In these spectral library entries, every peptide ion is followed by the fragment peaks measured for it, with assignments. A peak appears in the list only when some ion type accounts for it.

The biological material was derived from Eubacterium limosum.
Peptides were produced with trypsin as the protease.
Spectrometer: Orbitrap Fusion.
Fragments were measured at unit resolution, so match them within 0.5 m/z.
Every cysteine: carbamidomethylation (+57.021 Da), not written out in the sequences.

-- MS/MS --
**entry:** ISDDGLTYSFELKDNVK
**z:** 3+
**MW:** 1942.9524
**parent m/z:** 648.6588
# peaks
[201.2,4] b2+
[613.2,9] y10-H2O++ or y10-NH3++
[621.8,52] y10++
[672.4,18] y11++
[729.1,6] y12++
[757.6,17] y13++
[814.7,10] y14++
[872.4,54] y15++
[899.6,7] b16++
[907.0,11] y16-H2O++
[916.1,100] y16++
Est. probability: 99%

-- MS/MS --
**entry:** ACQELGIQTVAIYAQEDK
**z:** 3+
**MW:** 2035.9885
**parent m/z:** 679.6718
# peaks
[391.2,9] y3+
[489.1,8] b4+
[492.4,15] b9-H2O++
[501.4,12] b9++
[519.2,28] y4+
[542.0,100] b10-H2O++
[550.9,34] b10++
[577.3,10] b11-H2O++
[586.5,47] b11++
[590.3,43] y5+
[591.3,9] y5+ M+1
[602.2,20] b5+
[603.2,7] b5+ M+1
[633.6,12] y11++
[643.0,63] b12++
[659.3,9] b6+
[724.6,32] b13++
[753.3,51] y6+
[760.0,27] b14++
[772.3,23] b7+
[866.4,30] y7+
[867.4,17] y7+ M+1
[888.7,8] b16++
[903.6,12] y16++
[937.4,68] y8+
[938.4,27] y8+ M+1
[983.4,8] y17++ or b9-H2O+
[1100.5,8] b10+
[1171.5,12] b11+
[1172.5,7] b11+ M+1
Est. probability: 99%